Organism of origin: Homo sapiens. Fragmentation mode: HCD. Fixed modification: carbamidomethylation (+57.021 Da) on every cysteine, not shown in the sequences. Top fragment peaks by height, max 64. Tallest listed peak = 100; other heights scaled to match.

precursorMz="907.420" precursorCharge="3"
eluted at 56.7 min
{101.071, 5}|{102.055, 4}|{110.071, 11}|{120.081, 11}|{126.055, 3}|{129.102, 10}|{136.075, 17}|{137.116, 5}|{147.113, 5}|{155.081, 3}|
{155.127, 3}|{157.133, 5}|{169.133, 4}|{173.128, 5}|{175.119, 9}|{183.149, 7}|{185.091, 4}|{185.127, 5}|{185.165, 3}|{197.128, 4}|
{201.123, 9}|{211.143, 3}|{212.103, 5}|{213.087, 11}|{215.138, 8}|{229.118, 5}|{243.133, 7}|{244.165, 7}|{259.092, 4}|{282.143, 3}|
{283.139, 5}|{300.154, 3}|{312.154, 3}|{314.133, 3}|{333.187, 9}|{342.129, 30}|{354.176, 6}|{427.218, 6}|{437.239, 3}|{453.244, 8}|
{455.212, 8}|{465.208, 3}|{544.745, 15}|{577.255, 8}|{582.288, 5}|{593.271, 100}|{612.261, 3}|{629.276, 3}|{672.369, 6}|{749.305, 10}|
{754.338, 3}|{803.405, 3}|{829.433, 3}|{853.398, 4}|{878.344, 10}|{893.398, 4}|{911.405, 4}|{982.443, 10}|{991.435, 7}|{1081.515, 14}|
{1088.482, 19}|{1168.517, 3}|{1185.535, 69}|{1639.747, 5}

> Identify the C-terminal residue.
R = arginine.

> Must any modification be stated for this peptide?
Modifications to report: none.

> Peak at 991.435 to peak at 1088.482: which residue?
The peaks are 97.047 apart, matching proline (P) with residue mass 97.053.

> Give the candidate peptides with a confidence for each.
EVAAEEPNAAVPDEIPPLEGDEDASR
Reliability: 99%

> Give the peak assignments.
102.06 (a1), 169.13 (int(VP-CO)), 175.12 (y1), 183.15 (int(IP-CO)), 185.09 (int(PD-CO)), 197.13 (int(VP)), 201.12 (a2), 211.14 (int(IP)), 212.10 (int(PN)), 213.09 (int(PD)), 215.14 (int(EI-CO)), 229.12 (b2), 243.13 (int(EI)), 259.09 (int(EE)), 282.14 (b3-H2O), 283.14 (int(PNA)), 300.15 (b3), 312.15 (int(VPD)), 333.19 (y3), 342.13 (int(PDE)), 354.18 (int(PNAA)), 437.24 (int(EIPP)), 453.24 (int(PNAAV)), 455.21 (int(PDEI)), 544.75 (y10^2), 577.26 (y5), 593.27 (y11^2), 629.28 (b6), 749.31 (y7), 878.34 (y8), 893.40 (b9-H2O), 911.41 (b9), 982.44 (b10), 991.44 (y9), 1081.52 (b11), 1088.48 (y10), 1168.52 (y11-NH3), 1185.54 (y11), 1639.75 (y15)

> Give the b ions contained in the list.
b2, b3, b6, b9, b10 and b11.

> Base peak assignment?
m/z 593.271 is y11^2: the last 11 residues (PPLEGDEDASR), charge 2+.

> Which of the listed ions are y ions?
y1, y3, y5, y7, y8, y9, y10, y11 and y15.